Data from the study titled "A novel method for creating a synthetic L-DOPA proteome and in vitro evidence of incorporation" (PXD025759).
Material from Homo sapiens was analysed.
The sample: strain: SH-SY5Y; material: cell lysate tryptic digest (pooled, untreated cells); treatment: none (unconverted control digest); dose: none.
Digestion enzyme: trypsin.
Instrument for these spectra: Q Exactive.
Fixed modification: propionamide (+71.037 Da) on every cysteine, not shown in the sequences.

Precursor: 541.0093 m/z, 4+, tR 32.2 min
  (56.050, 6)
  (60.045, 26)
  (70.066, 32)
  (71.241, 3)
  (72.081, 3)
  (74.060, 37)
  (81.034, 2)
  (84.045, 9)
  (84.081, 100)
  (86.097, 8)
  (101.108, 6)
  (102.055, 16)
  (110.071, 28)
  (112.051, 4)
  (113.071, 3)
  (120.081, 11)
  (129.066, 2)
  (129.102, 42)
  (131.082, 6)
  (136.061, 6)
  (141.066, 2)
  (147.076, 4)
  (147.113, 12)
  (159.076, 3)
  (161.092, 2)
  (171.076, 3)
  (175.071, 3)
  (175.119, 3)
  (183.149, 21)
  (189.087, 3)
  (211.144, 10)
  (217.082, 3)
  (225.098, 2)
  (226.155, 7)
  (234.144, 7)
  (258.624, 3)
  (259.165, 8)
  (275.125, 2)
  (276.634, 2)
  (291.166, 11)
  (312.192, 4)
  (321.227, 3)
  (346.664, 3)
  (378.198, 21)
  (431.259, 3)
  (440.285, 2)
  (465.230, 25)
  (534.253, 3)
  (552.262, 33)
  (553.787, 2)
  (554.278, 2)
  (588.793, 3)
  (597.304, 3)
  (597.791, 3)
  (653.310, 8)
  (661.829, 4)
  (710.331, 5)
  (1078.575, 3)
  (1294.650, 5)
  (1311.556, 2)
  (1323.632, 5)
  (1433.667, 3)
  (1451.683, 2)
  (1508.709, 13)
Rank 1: KPLTTSGFHHSEEGTSSSGSK (99%)
PTMs: none; Elemental formula: C90H141N27O35; Bond coverage: 13 of 20; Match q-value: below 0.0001; Protein match: Centrosomal protein of 170 kDa (CEP170, Q5SW79); Species: Homo sapiens; Measured neutral mass: 2160.008 Da
Peak identities:
60.045: imm S
70.066: imm P
74.060: y(1)^2
84.045: imm E-H2O
84.081: imm K-NH3
86.097: imm L/I
101.108: a(1)
102.055: imm E
110.071: imm H
120.081: imm F
129.102: y(1)-H2O
131.082: internal GT-CO
141.066: internal GT-H2O
147.076: internal SS-CO
147.113: y(1)
159.076: internal GT
161.092: internal TS-CO
171.076: internal TS-H2O
175.071: internal SS
183.149: internal PL-CO
189.087: internal TS
211.144: internal PL
217.082: internal SE
225.098: internal HS
226.155: b(2)
234.144: y(2)
275.125: internal HH
276.634: y(6)^2
291.166: y(3)
312.192: internal PLT
321.227: b(3)-H2O
346.664: y(8)-H2O^2
378.198: y(4)
440.285: b(4)
465.230: y(5)
534.253: y(6)-H2O
552.262: y(6)
553.787: b(10)^2
588.793: b(11)-NH3^2
597.304: b(11)^2
653.310: y(7)
661.829: b(12)^2
710.331: y(8)
1311.556: y(13)-H2O
1433.667: b(13)-H2O
1451.683: b(13)
1508.709: b(14)